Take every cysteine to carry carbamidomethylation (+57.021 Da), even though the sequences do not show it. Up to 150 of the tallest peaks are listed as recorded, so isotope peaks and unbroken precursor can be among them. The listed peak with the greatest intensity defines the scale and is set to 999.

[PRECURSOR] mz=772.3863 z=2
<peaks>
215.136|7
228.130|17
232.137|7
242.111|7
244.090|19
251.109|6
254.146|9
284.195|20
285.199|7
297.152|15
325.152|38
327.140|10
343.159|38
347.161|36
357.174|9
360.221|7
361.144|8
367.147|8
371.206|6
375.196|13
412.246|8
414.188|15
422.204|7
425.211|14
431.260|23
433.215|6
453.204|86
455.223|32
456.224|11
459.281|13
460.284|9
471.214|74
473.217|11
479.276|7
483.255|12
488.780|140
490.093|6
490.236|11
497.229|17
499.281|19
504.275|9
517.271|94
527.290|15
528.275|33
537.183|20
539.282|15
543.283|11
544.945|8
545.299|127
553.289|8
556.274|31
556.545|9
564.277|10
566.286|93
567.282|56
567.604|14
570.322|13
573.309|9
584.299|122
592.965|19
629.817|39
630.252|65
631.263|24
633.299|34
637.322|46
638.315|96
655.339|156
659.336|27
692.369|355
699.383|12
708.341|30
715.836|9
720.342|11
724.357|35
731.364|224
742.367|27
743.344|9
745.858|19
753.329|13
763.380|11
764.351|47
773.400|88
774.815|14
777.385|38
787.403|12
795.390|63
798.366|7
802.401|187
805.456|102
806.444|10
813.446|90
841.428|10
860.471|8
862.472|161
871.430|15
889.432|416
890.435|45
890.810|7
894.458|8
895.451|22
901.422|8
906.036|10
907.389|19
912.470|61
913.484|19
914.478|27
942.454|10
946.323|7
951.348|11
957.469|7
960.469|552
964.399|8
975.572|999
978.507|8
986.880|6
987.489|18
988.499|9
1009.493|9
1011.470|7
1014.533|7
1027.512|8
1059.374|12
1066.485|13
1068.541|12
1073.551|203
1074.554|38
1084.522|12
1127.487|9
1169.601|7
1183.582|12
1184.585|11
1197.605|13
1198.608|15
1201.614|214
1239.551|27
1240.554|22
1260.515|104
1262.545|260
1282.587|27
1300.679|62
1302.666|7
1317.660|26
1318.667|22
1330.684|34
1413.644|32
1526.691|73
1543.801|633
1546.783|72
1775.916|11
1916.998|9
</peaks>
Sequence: ENVQLASAVDGIN[+0.9840]GR
Probability correct: 0.95
Lower-ranked matches: nothing close
Mods: deamidation on N13
Formula: C63H106N20O25
Error: -3.7 ppm
Organism: Periconia digitata
Neutral mass: 1542.758 Da
Stretches of unproven order: E1-N2, G14-R15
What each peak is:
- y2, 232.137
- b2, 244.090
- b3-H2O, 325.152
- b3, 343.159
- y3, 347.161
- b4-H2O, 453.204
- b4, 471.214
- y5, 517.271
- y11-H2O^2, 528.275
- b5-H2O, 566.286
- b5, 584.299
- b6-H2O, 637.322
- b6-NH3, 638.315
- b6, 655.339
- b7-H2O, 724.357
- y7, 731.364
- b7, 742.367
- precursor-H2O^2, 763.380
- b8-H2O, 795.390
- y8, 802.401
- y9-H2O, 871.430
- y9, 889.432
- y9 M+1, 890.435
- b9-H2O, 894.458
- b9-NH3, 895.451
- b9, 912.470
- y10-H2O, 942.454
- y10, 960.469
- b10-H2O, 1009.493
- y11, 1073.551
- y11 M+1, 1074.554
- b11, 1084.522
- b12, 1197.605
- b12 M+1, 1198.608
- y12, 1201.614
- y13, 1300.679

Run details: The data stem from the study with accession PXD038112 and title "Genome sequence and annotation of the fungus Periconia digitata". Sample source (organism): Periconia digitata. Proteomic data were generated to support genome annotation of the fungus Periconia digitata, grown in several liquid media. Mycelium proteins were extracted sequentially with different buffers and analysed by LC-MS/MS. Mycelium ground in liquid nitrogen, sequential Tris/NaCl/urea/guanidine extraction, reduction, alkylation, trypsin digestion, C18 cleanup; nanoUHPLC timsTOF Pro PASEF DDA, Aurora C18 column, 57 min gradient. Recorded for this sample: strain: Y3 (CNCM I-4278); material: mycelium. The peptides result from digestion with trypsin. The measurements were made on timsTOF Pro.